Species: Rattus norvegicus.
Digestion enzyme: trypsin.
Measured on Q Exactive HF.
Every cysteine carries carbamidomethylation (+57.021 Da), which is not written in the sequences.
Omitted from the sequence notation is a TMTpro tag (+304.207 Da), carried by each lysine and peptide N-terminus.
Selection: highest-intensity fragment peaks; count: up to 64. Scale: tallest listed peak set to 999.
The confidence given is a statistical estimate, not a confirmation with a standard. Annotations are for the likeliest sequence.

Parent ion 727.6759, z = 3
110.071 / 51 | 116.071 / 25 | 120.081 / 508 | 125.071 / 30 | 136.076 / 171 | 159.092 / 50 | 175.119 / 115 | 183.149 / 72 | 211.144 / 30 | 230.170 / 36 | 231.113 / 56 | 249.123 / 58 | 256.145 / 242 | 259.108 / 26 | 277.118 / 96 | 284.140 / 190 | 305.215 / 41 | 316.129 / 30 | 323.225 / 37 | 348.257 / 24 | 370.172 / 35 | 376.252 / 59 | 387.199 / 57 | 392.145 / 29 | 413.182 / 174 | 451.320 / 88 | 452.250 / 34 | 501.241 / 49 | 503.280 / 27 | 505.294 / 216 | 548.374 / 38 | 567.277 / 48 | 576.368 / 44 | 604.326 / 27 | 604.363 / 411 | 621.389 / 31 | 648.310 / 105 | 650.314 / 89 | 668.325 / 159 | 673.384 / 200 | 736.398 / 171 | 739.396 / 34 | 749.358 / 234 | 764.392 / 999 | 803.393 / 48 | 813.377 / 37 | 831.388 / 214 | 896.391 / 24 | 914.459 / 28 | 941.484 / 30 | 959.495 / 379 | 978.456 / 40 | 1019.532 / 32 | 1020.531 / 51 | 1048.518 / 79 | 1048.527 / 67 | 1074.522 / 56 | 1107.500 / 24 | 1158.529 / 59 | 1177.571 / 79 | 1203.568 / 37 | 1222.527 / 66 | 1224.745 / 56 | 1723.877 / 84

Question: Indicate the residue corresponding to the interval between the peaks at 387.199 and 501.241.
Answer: The gap comes to 114.042. The residue that fits is asparagine (N), residue mass 114.043.

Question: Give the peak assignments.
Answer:
- 175.119: y1 +R
- 387.199: y3 +PD
- 501.241: y4 +N
- 648.310: y5 +F
- 749.358: y6 +T
- 959.495: y8 +PL
- 1074.522: y9 +D
- 1203.568: y10 +E
- 452.250: b1 +M(ox)
- 567.277: b2 +D
- 668.325: b3 +T
- 831.388: b4 +Y
- 978.456: b5 +F
- 1107.500: b6 +E
- 1222.527: b7 +D
- 370.172: y3-NH3
- 941.484: y8-H2O
- 503.280: b2-CH4SO
- 604.326: b3-CH4SO
- 650.314: b3-H2O
- 813.377: b4-H2O
- 914.459: b5-CH4SO
- 1158.529: b7-CH4SO
- 803.393: a4
- 392.145: int(FED)
- 120.081: F immonium
- 136.076: Y immonium
- 305.215: cleaved tag

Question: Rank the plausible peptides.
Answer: M(ox)DTYFEDPLTFNPDR (almost certain)

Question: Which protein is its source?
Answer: Cytochrome P450, family 46, subfamily a, polypeptide 1 (Cyp46a1, A0ABK0LFA2), residues 401 to 415 (other genes whose proteins hold it: 1).